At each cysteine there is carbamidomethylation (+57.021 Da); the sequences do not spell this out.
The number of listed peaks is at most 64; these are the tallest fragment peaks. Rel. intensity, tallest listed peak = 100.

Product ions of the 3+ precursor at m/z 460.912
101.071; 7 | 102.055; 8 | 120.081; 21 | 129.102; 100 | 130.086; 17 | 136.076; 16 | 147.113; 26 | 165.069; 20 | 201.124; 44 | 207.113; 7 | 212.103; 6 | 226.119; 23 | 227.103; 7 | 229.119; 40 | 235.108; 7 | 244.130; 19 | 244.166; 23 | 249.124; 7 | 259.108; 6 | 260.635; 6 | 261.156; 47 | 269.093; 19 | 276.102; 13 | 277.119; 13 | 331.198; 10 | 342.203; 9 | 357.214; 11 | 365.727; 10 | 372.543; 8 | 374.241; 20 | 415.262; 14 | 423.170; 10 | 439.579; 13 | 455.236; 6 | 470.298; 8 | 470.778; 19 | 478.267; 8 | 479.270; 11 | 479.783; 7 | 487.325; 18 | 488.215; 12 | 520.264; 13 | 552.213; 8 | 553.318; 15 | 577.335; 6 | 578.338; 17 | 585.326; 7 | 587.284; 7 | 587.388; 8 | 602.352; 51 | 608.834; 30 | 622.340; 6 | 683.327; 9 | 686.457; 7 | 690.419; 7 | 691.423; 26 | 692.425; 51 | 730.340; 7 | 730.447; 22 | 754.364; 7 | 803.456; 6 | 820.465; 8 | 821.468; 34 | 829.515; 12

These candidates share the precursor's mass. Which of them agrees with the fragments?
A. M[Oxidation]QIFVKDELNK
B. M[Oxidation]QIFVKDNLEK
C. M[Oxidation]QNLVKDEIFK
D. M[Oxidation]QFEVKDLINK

Option: D; peptide: M[Oxidation]QFEVKDLINK. Matched fragment ions of the b and y series: 5 for A, 3 for B, 3 for C and 15 for D.

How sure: very strong, 99%
What each peak is: 147.11 -> y1 +K, 261.16 -> y2 +N, 374.24 -> y3 +I, 487.33 -> y4 +L, 244.17 -> y4^2, 602.35 -> y5 +D, 730.45 -> y6 +K, 365.73 -> y6^2, 829.52 -> y7 +V, 415.26 -> y7^2, 479.78 -> y8^2 +E, 553.32 -> y9^2 +F, 276.10 -> b2 +M[Oxidation]Q, 423.17 -> b3 +F, 552.21 -> b4 +E, 129.10 -> y1-H2O, 130.09 -> y1-NH3, 244.13 -> y2-NH3, 357.21 -> y3-NH3, 470.30 -> y4-NH3, 585.33 -> y5-NH3, 470.78 -> y8-H2O^2, 608.83 -> y10-NH3^2, 212.10 -> b2-CH4SO, 488.22 -> b4-CH4SO, 587.28 -> b5-CH4SO, 439.58 -> parent-CH4SO^3, 455.24 -> parent-NH3^3, 201.12 -> int(EV-CO), 229.12 -> int(EV), 249.12 -> int(FE-CO), 259.11 -> int(FE-H2O), 277.12 -> int(FE), 342.20 -> int(DLI), 101.07 -> imm. Q, 102.06 -> imm. E, 120.08 -> imm. F